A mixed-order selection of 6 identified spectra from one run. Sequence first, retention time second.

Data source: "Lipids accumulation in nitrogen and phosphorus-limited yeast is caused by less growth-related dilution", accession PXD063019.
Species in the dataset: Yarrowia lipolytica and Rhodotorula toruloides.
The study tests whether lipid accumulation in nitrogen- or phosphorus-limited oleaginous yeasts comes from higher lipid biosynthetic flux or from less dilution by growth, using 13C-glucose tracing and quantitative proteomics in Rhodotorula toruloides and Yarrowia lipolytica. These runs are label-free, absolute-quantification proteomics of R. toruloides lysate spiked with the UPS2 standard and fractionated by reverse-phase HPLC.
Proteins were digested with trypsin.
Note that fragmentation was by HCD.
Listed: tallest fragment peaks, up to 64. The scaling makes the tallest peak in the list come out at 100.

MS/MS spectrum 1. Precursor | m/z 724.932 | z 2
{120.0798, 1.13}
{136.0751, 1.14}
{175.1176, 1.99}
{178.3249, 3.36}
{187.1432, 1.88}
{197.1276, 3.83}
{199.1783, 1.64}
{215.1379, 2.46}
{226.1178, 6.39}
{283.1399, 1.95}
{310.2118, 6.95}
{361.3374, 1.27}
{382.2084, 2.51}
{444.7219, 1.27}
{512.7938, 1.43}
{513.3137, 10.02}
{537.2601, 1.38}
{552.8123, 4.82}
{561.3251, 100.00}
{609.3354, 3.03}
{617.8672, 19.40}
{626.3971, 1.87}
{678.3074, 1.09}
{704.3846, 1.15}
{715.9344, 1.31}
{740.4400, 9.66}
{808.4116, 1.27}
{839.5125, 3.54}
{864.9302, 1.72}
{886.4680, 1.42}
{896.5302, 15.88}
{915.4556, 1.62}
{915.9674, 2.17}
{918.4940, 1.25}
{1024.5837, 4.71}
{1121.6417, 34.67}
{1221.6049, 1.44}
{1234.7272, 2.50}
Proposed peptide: LTLPQGVNLPAGIR
Estimated probability: 99%
Next best: -
Assignments:
m/z 175.1176: y1
m/z 187.1432: a2
m/z 197.1276: b2-H2O
m/z 215.1379: b2
m/z 226.1178: internal PQ
m/z 283.1399: internal PQG
m/z 310.2118: b3-H2O
m/z 382.2084: internal PQGV
m/z 512.7938: y10(2+)
m/z 513.3137: y5
m/z 552.8123: y11-NH3(2+)
m/z 561.3251: y11(2+)
m/z 609.3354: internal PQGVNL
m/z 617.8672: y12(2+)
m/z 626.3971: y6
m/z 715.9344: precursor-H2O(2+)
m/z 740.4400: y7
m/z 839.5125: y8
m/z 896.5302: y9
m/z 1024.5837: y10
m/z 1121.6417: y11
m/z 1234.7272: y12
Eluted at 73.3 min

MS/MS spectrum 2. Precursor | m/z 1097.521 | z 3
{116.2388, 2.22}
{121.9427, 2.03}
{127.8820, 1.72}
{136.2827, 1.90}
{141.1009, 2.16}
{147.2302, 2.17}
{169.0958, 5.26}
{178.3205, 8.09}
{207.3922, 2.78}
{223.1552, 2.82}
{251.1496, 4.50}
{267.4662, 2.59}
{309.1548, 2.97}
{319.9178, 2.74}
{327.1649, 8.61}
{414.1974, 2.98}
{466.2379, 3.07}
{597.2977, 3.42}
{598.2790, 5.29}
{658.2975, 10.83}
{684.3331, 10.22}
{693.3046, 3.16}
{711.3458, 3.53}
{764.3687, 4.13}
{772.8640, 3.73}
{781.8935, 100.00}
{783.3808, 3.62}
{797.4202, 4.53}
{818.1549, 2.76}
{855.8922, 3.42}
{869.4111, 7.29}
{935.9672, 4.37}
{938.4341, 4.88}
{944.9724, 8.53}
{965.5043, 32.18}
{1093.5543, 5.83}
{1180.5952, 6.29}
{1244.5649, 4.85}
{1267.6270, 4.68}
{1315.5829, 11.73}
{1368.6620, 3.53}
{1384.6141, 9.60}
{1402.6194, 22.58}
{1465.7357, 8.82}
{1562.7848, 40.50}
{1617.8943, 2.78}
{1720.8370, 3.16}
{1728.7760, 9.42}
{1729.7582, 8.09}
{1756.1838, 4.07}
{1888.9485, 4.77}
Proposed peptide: HLQSSASASSSSNASPAGTPPTSSQPALSSSFTR
Estimated probability: 99%
Next best: -
Assignments:
m/z 141.1009: internal PA-CO
m/z 169.0958: internal PA
m/z 223.1552: a2
m/z 251.1496: b2
m/z 327.1649: internal ASPA
m/z 466.2379: b4
m/z 597.2977: y5
m/z 598.2790: internal PPTSSQ
m/z 658.2975: b14(2+)
m/z 684.3331: y6
m/z 693.3046: b15-NH3(2+)
m/z 711.3458: b7
m/z 764.3687: b8-H2O
m/z 781.8935: y15(2+)
m/z 797.4202: y7
m/z 855.8922: b19-H2O(2+)
m/z 869.4111: b9
m/z 935.9672: y19-H2O(2+)
m/z 938.4341: b10-H2O
m/z 944.9724: y19(2+)
m/z 965.5043: y9
m/z 1093.5543: y10
m/z 1180.5952: y11
m/z 1244.5649: b13
m/z 1267.6270: y12
m/z 1315.5829: b14
m/z 1368.6620: y13
m/z 1384.6141: b15-H2O
m/z 1402.6194: b15
m/z 1465.7357: y14
m/z 1562.7848: y15
m/z 1720.8370: y17
m/z 1728.7760: b19
m/z 1888.9485: y19
Eluted at 44.8 min

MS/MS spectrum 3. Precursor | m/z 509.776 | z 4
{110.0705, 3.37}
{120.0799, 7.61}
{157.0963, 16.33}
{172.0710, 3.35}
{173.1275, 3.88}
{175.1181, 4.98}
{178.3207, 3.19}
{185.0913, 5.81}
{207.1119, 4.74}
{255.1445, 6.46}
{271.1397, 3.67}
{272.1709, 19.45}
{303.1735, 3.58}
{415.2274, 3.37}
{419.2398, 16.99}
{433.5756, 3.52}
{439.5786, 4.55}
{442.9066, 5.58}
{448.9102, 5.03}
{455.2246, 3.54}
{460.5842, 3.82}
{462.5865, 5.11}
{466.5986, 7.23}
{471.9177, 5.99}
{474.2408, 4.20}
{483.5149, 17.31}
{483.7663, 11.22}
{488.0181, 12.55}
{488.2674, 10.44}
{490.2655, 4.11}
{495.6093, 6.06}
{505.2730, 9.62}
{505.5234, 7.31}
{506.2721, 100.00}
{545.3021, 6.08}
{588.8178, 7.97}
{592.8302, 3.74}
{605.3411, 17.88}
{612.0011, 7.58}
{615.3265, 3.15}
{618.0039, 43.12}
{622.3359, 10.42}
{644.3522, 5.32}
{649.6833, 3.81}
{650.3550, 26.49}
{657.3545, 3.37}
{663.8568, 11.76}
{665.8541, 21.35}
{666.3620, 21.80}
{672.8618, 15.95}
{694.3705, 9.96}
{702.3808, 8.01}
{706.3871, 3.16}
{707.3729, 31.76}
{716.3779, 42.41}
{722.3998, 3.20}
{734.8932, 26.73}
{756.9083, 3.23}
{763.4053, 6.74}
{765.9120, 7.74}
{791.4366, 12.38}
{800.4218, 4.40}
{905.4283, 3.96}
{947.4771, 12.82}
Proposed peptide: SPGNVLHFRPAPGTVSFPR
Estimated probability: 99%
Next best: -
Assignments:
m/z 110.0705: immonium H
m/z 120.0799: immonium F
m/z 157.0963: a2
m/z 172.0710: internal GN
m/z 175.1181: y1
m/z 185.0913: b2
m/z 255.1445: y2-NH3
m/z 271.1397: internal GNV
m/z 272.1709: y2
m/z 303.1735: y5(2+)
m/z 419.2398: y3
m/z 455.2246: b5
m/z 488.0181: y18(4+)
m/z 488.2674: y18(4+) 13C
m/z 490.2655: y13(3+)
m/z 505.2730: precursor-H2O(4+)
m/z 505.5234: precursor-NH3(4+)
m/z 506.2721: y4
m/z 588.8178: b11(2+)
m/z 592.8302: y11(2+)
m/z 605.3411: y5
m/z 618.0039: y17(3+)
m/z 650.3550: y18(3+)
m/z 657.3545: y12-H2O(2+)
m/z 665.8541: b13(2+)
m/z 666.3620: y12(2+)
m/z 706.3871: y6
m/z 707.3729: b14-H2O(2+)
m/z 716.3779: b14(2+)
m/z 734.8932: y13(2+)
m/z 756.9083: b15-H2O(2+)
m/z 763.4053: y7
m/z 765.9120: b15(2+)
m/z 791.4366: y14(2+)
m/z 800.4218: b16-H2O(2+)
Eluted at 57.1 min

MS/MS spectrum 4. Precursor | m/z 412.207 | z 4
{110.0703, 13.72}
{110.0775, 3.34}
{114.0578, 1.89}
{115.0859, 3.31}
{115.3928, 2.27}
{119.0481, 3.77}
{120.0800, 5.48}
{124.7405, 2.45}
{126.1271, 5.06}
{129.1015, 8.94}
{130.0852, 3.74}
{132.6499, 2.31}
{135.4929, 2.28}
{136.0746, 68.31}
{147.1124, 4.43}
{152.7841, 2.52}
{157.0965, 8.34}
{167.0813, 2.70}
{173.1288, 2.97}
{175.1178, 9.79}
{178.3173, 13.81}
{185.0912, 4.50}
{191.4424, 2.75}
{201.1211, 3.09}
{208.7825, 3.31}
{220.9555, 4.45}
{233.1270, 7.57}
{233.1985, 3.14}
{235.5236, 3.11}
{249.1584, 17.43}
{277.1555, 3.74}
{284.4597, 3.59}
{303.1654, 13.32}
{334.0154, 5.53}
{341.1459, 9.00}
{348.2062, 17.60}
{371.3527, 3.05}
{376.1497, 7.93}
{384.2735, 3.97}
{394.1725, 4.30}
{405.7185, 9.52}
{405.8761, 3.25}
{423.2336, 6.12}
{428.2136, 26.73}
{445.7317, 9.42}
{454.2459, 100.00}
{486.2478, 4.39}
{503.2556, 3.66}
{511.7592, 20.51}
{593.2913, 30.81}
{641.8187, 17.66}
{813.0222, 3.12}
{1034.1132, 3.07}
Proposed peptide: YLSPYDPDRIHNR
Estimated probability: 99%
Next best: -
Assignments:
m/z 110.0703: immonium H
m/z 136.0746: immonium Y
m/z 157.0965: internal SP-CO
m/z 167.0813: internal SP-H2O
m/z 173.1288: internal LS-CO
m/z 175.1178: y1
m/z 185.0912: internal SP
m/z 201.1211: internal LS
m/z 249.1584: a2
m/z 277.1555: b2
m/z 303.1654: y7(3+)
m/z 348.2062: y5(2+)
m/z 376.1497: internal PYD
m/z 405.7185: y6(2+)
m/z 428.2136: y10(3+)
m/z 445.7317: y7-NH3(2+)
m/z 454.2459: y7(2+)
m/z 511.7592: y8(2+)
m/z 593.2913: y9(2+)
m/z 641.8187: y10(2+)
Eluted at 35.4 min

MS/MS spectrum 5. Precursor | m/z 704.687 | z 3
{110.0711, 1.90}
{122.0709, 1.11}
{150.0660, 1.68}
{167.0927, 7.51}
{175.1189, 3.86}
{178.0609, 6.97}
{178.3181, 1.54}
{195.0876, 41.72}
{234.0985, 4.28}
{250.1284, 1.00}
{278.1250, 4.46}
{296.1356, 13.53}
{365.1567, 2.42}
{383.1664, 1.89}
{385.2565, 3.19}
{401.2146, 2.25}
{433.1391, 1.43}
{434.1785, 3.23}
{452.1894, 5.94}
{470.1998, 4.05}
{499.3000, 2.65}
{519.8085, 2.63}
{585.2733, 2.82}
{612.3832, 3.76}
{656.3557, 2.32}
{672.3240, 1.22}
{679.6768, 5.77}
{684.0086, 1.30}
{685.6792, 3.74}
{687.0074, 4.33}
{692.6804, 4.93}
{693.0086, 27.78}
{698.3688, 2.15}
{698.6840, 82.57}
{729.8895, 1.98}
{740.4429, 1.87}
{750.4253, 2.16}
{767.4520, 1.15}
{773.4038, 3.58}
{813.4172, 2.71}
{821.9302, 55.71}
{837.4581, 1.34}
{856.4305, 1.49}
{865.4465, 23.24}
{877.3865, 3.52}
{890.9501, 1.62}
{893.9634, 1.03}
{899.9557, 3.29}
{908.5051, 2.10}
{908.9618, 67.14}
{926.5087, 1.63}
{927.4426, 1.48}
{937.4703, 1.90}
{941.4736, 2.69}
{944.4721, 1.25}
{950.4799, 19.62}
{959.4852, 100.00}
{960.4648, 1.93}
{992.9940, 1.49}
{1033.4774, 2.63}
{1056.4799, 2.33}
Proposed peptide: GHTSSPSFGSELASPIRPER
Estimated probability: 99%
Next best: -
Assignments:
m/z 110.0711: immonium H
m/z 167.0927: a2
m/z 175.1189: y1
m/z 195.0876: b2
m/z 278.1250: b3-H2O
m/z 296.1356: b3
m/z 365.1567: b4-H2O
m/z 383.1664: b4
m/z 401.2146: y3
m/z 452.1894: b5-H2O
m/z 470.1998: b5
m/z 519.8085: y9(2+)
m/z 656.3557: y12(2+)
m/z 685.6792: y19(3+)
m/z 698.6840: precursor-H2O(3+)
m/z 729.8895: y13(2+)
m/z 750.4253: y6-NH3
m/z 767.4520: y6
m/z 773.4038: y14(2+)
m/z 813.4172: y15-NH3(2+)
m/z 821.9302: y15(2+)
m/z 837.4581: y7-NH3
m/z 856.4305: b17(2+)
m/z 865.4465: y16(2+)
m/z 899.9557: y17-H2O(2+)
m/z 908.9618: y17(2+)
m/z 950.4799: y18-H2O(2+)
m/z 959.4852: y18(2+)
m/z 960.4648: b19-H2O(2+)
Eluted at 47.4 min

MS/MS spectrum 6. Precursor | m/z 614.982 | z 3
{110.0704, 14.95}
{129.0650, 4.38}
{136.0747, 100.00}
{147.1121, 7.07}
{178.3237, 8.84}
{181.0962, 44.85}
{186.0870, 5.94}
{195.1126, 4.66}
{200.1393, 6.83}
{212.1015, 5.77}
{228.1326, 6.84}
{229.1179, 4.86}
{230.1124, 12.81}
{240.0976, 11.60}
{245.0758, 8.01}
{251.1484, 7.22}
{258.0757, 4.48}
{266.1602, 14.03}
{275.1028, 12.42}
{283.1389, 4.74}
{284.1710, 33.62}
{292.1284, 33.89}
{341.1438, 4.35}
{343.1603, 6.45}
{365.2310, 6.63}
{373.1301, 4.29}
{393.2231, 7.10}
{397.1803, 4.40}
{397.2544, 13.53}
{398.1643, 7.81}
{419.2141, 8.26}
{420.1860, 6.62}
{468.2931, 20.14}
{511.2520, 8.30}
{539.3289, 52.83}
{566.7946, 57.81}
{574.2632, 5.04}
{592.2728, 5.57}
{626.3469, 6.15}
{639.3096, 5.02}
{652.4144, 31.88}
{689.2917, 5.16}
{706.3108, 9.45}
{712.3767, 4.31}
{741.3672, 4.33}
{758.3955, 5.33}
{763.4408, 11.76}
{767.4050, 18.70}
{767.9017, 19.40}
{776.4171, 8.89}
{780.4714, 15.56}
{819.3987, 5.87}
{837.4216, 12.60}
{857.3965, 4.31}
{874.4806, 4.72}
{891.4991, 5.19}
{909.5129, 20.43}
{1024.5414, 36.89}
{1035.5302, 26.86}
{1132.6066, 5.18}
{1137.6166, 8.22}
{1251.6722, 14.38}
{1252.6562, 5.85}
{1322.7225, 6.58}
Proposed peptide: YQQTANLDEQIAALHK
Estimated probability: 99%
Next best: -
Assignments:
m/z 110.0704: immonium H
m/z 136.0747: immonium Y
m/z 147.1121: y1
m/z 186.0870: internal AN
m/z 200.1393: internal NL-CO
m/z 212.1015: internal QT-H2O
m/z 228.1326: internal NL
m/z 229.1179: internal LD
m/z 230.1124: internal QT
m/z 245.0758: internal DE
m/z 251.1484: internal LH
m/z 266.1602: y2-H2O
m/z 275.1028: b2-NH3
m/z 284.1710: y2
m/z 292.1284: b2
m/z 343.1603: internal NLD
m/z 393.2231: internal AALH
m/z 397.2544: y3
m/z 420.1860: b3
m/z 468.2931: y4
m/z 539.3289: y5
m/z 574.2632: b5-H2O
m/z 592.2728: b5
m/z 626.3469: y11(2+)
m/z 652.4144: y6
m/z 689.2917: b6-NH3
m/z 706.3108: b6
m/z 712.3767: y13(2+)
m/z 763.4408: y7-NH3
m/z 767.4050: y14-H2O(2+)
m/z 767.9017: y14-NH3(2+)
m/z 776.4171: y14(2+)
m/z 780.4714: y7
m/z 819.3987: b7
m/z 891.4991: y8-H2O
m/z 909.5129: y8
m/z 1024.5414: y9
m/z 1137.6166: y10
m/z 1251.6722: y11
m/z 1322.7225: y12
Eluted at 50.0 min